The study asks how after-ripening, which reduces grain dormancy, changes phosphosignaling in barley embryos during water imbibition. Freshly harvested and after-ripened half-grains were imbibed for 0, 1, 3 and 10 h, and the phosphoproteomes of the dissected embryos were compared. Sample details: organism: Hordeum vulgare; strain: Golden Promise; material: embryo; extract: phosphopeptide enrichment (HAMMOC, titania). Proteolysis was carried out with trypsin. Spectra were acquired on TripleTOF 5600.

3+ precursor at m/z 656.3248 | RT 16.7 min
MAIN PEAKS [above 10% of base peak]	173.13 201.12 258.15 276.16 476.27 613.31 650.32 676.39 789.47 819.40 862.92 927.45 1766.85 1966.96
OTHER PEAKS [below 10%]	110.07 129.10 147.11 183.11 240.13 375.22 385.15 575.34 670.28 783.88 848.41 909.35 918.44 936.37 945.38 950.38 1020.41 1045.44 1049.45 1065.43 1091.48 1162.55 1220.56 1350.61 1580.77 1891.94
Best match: ISAAC(+305.07)RDGVLTVTVEK
P(correct): 0.80
Competing matches: something unlisted (prob. 0.20)
Assigned peaks:
* 129.10 = y1-18
* 147.11 = y1
* 173.13 = a2
* 183.11 = b2-18
* 201.12 = b2
* 258.15 = y2-18
* 276.16 = y2
* 375.22 = y3
* 476.27 = y4
* 575.34 = y5
* 650.32 = parent-18^3+
* 676.39 = y6
* 789.47 = y7
* 848.41 = y13^2+
* 918.44 = y15-18^2+
* 927.45 = y15^2+
* 1766.85 = y14
* 1966.96 = parent